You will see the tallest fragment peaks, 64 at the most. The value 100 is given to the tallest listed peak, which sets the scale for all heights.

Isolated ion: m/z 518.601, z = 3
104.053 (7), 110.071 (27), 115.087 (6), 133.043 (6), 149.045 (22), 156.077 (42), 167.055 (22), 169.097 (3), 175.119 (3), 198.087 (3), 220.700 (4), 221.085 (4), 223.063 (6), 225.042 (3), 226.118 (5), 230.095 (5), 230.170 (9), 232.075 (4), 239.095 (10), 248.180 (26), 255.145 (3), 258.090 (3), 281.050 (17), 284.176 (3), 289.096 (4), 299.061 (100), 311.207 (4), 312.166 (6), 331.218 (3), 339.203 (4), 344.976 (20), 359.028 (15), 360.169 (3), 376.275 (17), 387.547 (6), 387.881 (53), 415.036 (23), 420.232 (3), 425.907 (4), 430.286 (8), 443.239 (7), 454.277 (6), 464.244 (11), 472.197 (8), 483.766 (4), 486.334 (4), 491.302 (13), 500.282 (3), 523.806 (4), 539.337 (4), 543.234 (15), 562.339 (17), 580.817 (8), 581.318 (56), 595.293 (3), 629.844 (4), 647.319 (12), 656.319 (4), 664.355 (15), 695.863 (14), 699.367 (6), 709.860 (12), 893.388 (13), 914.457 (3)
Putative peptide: [TMT6plex]-DSTNMDVADK[TMT6plex] 0.90
Molecular formula: C58[13C]8H110N14[15N]2O24S
Theoretical neutral mass: 1552.7809 Da
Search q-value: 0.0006
Observed mass: 1552.781 Da
Residues whose order the peaks leave open: D1-N4, M5-D6
Marked peaks:
104.053 7 imm. M
110.071 27 ?
115.087 6 ?
133.043 6 ?
149.045 22 ?
156.077 42 ?
167.055 22 ?
169.097 3 ?
175.119 3 ?
198.087 3 ?
220.700 4 ?
221.085 4 ?
223.063 6 ?
225.042 3 ?
226.118 5 ?
230.095 5 ?
230.170 9 tag ion
232.075 4 ?
239.095 10 ?
248.180 26 ?
255.145 3 ?
258.090 3 ?
281.050 17 ?
284.176 3 ?
289.096 4 ?
299.061 100 ?
311.207 4 ?
312.166 6 ?
331.218 3 ?
339.203 4 ?
344.976 20 ?
359.028 15 ?
360.169 3 ?
376.275 17 y1
387.547 6 ?
387.881 53 ?
415.036 23 ?
420.232 3 ?
425.907 4 ?
430.286 8 ?
443.239 7 ?
454.277 6 ?
464.244 11 ?
472.197 8 ?
483.766 4 ?
486.334 4 ?
491.302 13 y2
500.282 3 ?
523.806 4 ?
539.337 4 ?
543.234 15 ?
562.339 17 y3
580.817 8 ?
581.318 56 ?
595.293 3 ?
629.844 4 ?
647.319 12 b4
656.319 4 ?
664.355 15 ?
695.863 14 ?
699.367 6 ?
709.860 12 ?
893.388 13 b6
914.457 3 ?

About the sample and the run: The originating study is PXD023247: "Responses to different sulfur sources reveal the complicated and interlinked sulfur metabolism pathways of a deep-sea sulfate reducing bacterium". organism=Oceanidesulfovibrio marinus. Recorded for this sample: run type: fraction series; strain: CS1; material: cells. Proteins were cut into peptides with trypsin. Fragmentation was carried out by HCD, with Q Exactive Plus as the instrument.